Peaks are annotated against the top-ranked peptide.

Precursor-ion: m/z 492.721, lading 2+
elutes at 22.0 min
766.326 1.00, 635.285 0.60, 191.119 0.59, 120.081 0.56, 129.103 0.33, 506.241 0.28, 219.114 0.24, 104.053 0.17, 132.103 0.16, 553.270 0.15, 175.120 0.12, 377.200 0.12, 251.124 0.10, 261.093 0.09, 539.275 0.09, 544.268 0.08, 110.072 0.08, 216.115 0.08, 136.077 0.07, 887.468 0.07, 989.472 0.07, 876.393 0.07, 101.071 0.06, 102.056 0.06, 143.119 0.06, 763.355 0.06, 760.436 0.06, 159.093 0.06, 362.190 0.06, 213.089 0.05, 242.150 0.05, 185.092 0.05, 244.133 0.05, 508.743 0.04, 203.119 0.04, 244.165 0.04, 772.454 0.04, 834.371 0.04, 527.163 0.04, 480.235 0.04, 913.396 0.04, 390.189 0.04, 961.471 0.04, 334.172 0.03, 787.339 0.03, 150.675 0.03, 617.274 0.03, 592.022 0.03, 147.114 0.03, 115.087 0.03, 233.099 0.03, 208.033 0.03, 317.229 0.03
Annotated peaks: {"102.056": "E immonium", "104.053": "M immonium", "120.081": "F immonium", "175.120": "y1", "191.119": "a2", "219.114": "b2", "233.099": "int ME-28", "261.093": "int ME", "377.200": "y3", "506.241": "y4", "617.274": "y5-18", "635.285": "y5", "766.326": "y6", "913.396": "y7"}
Assignment: AFMEEMAR
Certainty: 0.99
Molecular formula: C41H65N11O13S2
Calculated mass: 983.4205 Da
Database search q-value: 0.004
From protein: Methionine synthase II (Cobalamin-independent) (SAMN02745219_00626, A0A1M6CC59)
Position in protein: 116-123
Termini: one end was not made by the enzyme

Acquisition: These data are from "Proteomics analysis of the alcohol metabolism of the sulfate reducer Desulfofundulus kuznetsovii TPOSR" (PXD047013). Source species: Desulfofundulus sp. TPOSR. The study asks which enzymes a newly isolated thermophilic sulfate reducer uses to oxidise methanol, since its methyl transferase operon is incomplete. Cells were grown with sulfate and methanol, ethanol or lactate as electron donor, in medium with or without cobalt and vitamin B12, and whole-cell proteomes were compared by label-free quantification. Sample conditions: strain: TPOSR (DSM 110707); genome: GCF_011393055.1; material: cells; treatment: methanol (20 mM) as electron donor; time: mid-exponential phase. The proteins had been digested by trypsin. Peptides were fragmented with HCD and the spectra were recorded on Orbitrap Exploris 480.